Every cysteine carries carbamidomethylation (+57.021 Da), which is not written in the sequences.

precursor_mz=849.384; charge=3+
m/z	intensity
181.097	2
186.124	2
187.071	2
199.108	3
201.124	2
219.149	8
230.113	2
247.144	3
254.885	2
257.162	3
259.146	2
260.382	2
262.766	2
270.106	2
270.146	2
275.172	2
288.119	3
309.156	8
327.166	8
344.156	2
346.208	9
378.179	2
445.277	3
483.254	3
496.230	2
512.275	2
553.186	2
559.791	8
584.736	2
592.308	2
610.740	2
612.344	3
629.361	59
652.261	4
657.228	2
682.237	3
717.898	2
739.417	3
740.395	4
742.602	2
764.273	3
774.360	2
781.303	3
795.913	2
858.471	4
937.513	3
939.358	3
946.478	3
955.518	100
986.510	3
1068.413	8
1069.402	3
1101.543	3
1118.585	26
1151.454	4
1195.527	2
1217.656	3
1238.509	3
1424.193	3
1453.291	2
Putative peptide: VFCNMETGETCVYPTQPSVAQK
Confidence in the match: 99%
Mods: only the fixed ones; Elemental formula: C108H168N28O37S3; Explained intensity: 83%; Backbone bonds with an ion: 13 of 21; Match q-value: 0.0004; Protein: Collagen alpha-1(I) chain (COL1A1, P02452); Neutral mass: 2545.130 Da
Peak labels: y2 = 275.172, y3 = 346.208, y4 = 445.277, y6 = 629.361, y8 = 858.471, y9 = 955.518, y10 = 1118.585, y10^2+ = 559.791, y11 = 1217.656, b2 = 247.144, b5 = 652.261, b6 = 781.303, b8 = 939.358, b9 = 1068.413, y2-18 = 257.162, y6-17 = 612.344, y7-18 = 739.417, y7-17 = 740.395, y9-18 = 937.513, b6-17 = 764.273, b10-18 = 1151.454, a2 = 219.149, int. PT-18 = 181.097, int. GE = 187.071, int. PT = 199.108, int. TQ = 230.113, int. ETG-18 = 270.106, int. ETG = 288.119, int. PTQ-18 = 309.156, int. PTQ = 327.166, int. PSVAQ = 483.254, int. FCNM = 553.186

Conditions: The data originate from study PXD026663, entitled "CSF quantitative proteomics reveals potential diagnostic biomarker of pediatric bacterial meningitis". The sample analysed here came from Homo sapiens. The sample: material: cerebrospinal fluid. Digestion protease: trypsin. MS used: Q Exactive. Peaks come from MaxQuant's processed lists, in which most multiply charged fragments are given as 1+.